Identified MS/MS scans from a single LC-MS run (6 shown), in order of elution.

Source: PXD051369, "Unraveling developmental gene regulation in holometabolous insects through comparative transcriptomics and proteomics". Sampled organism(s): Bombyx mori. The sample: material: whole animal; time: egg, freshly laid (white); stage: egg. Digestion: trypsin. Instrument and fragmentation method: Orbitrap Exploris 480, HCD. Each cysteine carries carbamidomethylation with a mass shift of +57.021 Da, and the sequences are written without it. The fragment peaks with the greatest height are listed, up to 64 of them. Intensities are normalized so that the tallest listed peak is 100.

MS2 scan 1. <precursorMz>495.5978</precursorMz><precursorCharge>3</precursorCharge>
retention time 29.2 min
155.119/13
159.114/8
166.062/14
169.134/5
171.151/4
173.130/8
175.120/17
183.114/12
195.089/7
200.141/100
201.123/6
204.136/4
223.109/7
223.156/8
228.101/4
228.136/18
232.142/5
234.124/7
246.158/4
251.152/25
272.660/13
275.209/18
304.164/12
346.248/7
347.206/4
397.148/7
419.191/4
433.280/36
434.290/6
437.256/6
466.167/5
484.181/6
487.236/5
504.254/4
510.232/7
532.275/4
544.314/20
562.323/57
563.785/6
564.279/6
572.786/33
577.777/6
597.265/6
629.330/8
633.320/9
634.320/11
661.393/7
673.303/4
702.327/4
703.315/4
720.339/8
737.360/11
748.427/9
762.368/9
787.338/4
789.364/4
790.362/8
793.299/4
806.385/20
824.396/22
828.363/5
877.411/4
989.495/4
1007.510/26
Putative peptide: NIIHGSDSVESAKK [99%]
Modified residues: none
Calculated mass: 1483.7631 Da
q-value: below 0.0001
Ion assignments:
275.21: y2
346.25: y3
433.28: y4
562.32: y5
661.39: y6
748.43: y7
1007.51: y10
504.25: y10^2
572.79: y11^2
629.33: y12^2
228.14: b2
737.36: b7
824.40: b8
544.31: y5-H2O
272.66: y5-H2O^2
989.50: y10-H2O
563.79: y11-H2O^2
564.28: y11-NH3^2
720.34: b7-NH3
806.39: b8-H2O
200.14: a2
195.09: int HG
223.16: int IH-CO
251.15: int IH
397.15: int HGSD

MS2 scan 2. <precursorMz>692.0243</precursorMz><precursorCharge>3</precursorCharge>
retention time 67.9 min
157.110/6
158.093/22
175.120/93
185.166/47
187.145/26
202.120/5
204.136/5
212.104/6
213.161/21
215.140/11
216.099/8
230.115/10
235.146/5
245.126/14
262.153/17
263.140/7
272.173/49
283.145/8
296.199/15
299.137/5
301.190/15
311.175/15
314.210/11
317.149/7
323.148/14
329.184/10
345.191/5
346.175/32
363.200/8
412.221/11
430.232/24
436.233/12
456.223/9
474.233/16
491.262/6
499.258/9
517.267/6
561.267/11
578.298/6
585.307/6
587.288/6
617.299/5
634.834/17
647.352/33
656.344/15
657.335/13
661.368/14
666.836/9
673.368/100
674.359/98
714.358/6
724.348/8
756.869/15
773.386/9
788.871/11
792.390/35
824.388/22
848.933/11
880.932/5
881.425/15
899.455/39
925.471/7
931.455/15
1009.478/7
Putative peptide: VITIAEDVSGM(+15.99)PASCRPVR [90%]
Modified residues: oxidation on M11
Calculated mass: 2073.0347 Da
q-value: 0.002
Ion assignments:
175.12: y1
617.30: y11^2
666.84: y12^2
724.35: y13^2
788.87: y14^2
824.39: y15^2
880.93: y16^2
931.46: y17^2
213.16: b2
314.21: b3
157.11: y1-H2O
158.09: y1-NH3
925.47: y8-NH3
634.83: y12-CH4SO^2
756.87: y14-CH4SO^2
792.39: y15-CH4SO^2
848.93: y16-CH4SO^2
899.46: y17-CH4SO^2
296.20: b3-H2O
185.17: a2

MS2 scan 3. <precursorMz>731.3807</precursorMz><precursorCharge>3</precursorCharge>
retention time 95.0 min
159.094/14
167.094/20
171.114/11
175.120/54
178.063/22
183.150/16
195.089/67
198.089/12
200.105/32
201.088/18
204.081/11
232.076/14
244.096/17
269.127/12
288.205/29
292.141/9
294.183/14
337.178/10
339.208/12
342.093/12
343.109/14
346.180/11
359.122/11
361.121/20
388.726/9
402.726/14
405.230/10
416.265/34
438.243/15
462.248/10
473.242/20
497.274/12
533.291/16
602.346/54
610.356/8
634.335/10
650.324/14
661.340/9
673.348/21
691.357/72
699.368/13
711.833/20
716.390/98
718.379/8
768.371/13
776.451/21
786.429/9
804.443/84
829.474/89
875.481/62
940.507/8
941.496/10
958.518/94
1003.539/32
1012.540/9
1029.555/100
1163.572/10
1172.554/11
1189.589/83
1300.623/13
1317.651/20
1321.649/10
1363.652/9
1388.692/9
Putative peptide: GHPLGATGLAQCAELNWQLR [90%]
Modified residues: only the fixed ones
Calculated mass: 2191.0957 Da
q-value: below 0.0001
Ion assignments:
175.12: y1
288.21: y2
416.27: y3
602.35: y4
716.39: y5
829.47: y6
958.52: y7
1029.56: y8
1189.59: y9
1317.65: y10
1388.69: y11
195.09: b2
292.14: b3
405.23: b4
462.25: b5
533.29: b6
634.34: b7
691.36: b8
346.18: b8^2
804.44: b9
402.73: b9^2
875.48: b10
438.24: b10^2
1003.54: b11
1163.57: b12
1363.65: b14
699.37: y5-NH3
940.51: y7-H2O
941.50: y7-NH3
1172.55: y9-NH3
1300.62: y10-NH3
650.32: y10-H2O^2
673.35: b8-H2O
337.18: b8-H2O^2
786.43: b9-H2O
167.09: a2
776.45: a9
171.11: int LG
200.11: int AQ
201.09: int AE
204.08: int CA-CO
232.08: int CA
339.21: int PLGA
343.11: int CAE-H2O
361.12: int CAE
497.27: int PLGATG
159.09: imm(W)

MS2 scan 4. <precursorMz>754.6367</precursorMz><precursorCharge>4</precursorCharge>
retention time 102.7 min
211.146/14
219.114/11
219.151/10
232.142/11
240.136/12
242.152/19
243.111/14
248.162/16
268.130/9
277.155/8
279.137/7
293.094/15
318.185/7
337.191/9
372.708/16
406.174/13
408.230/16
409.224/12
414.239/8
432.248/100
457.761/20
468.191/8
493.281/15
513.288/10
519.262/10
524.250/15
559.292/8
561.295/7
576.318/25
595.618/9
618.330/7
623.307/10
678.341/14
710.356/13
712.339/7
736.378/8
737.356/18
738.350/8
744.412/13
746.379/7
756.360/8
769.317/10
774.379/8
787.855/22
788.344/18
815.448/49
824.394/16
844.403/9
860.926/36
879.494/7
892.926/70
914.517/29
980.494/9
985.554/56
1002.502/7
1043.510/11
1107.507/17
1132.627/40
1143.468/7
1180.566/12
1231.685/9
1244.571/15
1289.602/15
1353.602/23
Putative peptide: KIGYNPAAVAFVPISGWHGDNM(+15.99)LEPSTK [99%]
Modified residues: oxidation on M22
Calculated mass: 3014.4960 Da
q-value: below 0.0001
Ion assignments:
248.16: y2
432.25: y4
561.30: y5
1107.51: y10
1244.57: y11
787.86: y14^2
844.40: y15^2
892.93: y16^2
595.62: y16^3
576.32: b5
337.19: b6^2
744.41: b7
372.71: b7^2
815.45: b8
408.23: b8^2
914.52: b9
457.76: b9^2
985.55: b10
493.28: b10^2
1132.63: b11
1231.69: b12
414.24: y4-H2O
1043.51: y10-CH4SO
1180.57: y11-CH4SO
860.93: y16-CH4SO^2
559.29: b5-NH3
211.15: int PI
219.11: int AF
240.14: int PAA
242.15: int AAV
318.19: int VAF
678.34: int PISGWH

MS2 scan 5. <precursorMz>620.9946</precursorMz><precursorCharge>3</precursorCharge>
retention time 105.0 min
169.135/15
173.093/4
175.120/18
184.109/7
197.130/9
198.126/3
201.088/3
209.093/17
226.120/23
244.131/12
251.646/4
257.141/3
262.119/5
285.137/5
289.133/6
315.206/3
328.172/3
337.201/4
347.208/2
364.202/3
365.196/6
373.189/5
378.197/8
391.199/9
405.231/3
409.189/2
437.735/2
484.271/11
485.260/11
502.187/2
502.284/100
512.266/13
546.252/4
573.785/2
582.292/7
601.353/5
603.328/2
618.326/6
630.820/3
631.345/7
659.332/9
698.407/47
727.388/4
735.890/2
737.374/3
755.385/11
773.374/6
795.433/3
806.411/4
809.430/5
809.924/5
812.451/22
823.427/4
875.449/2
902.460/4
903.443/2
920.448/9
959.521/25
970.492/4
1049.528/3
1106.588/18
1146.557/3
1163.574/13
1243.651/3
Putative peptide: DKFGGLHFFNPVPVMR [99%]
Modified residues: none
Calculated mass: 1859.9505 Da
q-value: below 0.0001
Ion assignments:
175.12: y1
405.23: y3
502.28: y4
251.65: y4^2
601.35: y5
698.41: y6
812.45: y7
959.52: y8
1106.59: y9
1243.65: y10
735.89: y13^2
809.43: y14^2
244.13: b2
391.20: b3
618.33: b6
755.39: b7
378.20: b7^2
902.46: b8
1049.53: b9
1163.57: b10
582.29: b10^2
630.82: b11^2
289.13: y2-NH3
484.27: y4-H2O
485.26: y4-NH3
795.43: y7-NH3
226.12: b2-H2O
373.19: b3-H2O
737.37: b7-H2O
1146.56: b10-NH3
169.14: int PV-CO
197.13: int PV
257.14: int HF-CO
262.12: int FN
285.14: int HF
328.17: int PVM
365.20: int GGLH
409.19: int FFN
546.25: int HFFN

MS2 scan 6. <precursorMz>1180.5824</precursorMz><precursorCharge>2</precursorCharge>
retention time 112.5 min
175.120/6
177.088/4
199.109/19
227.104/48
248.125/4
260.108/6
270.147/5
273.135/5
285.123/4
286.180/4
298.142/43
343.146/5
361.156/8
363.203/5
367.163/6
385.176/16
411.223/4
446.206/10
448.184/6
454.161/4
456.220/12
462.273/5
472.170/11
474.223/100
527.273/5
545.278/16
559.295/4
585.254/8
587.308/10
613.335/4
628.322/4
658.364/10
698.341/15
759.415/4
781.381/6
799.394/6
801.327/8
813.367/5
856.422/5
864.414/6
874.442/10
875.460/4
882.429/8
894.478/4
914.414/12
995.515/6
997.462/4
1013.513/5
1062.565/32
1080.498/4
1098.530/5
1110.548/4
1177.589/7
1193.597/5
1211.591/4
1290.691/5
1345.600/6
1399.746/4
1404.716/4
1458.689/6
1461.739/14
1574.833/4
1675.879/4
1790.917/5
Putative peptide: VCTLAITDPGDSDIITTLPEASA [99%]
Modified residues: only the fixed ones
Calculated mass: 2359.1465 Da
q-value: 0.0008
Ion assignments:
177.09: y2
248.13: y3
474.22: y5
587.31: y6
260.11: b2
361.16: b3
545.28: b5
658.36: b6
759.42: b7
874.44: b8
1345.60: b13
1458.69: b14
343.15: b3-H2O
527.27: b5-H2O
856.42: b8-H2O
286.18: int TLA
298.14: int PEA
385.18: int PEAS
472.17: int PGDSD
585.25: int PGDSDI
Probable second peptide in the scan: NWGDVDTLGNLDPAGEFVVSTR/2 at m/z 1181.58, with y1 175.12, y3 363.20, y4 462.27, y8 894.48, y10 1062.57, y11 1177.59, y13 1404.72, y14 1461.74, y15 1574.83, y16 1675.88